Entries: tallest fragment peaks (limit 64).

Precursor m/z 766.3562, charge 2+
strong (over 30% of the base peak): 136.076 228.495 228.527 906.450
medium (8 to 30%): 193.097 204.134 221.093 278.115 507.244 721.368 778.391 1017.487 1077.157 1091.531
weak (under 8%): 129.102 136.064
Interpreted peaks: {"y4": 507.244, "y6": 721.368, "y7": 778.391, "y9": 906.450, "y11": 1091.531, "b2": 221.093, "b3": 278.115, "y1-H2O": 129.102, "y10-NH3": 1017.487, "a2": 193.097, "Y immonium": 136.076}
Top candidate: GYGYGQGAGTLSTD[+57.0215]K - tentative, 45%; or GYGYGQGAGTLSTDK[+57.0215] - doubtful, 30%; or anything else - doubtful, 25%

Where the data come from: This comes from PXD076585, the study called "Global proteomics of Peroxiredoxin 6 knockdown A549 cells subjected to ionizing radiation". The sample comes from Homo sapiens. Experimental condition: strain: A549; material: cells. The protease used was trypsin. Acquisition: HCD on Orbitrap Exploris 480.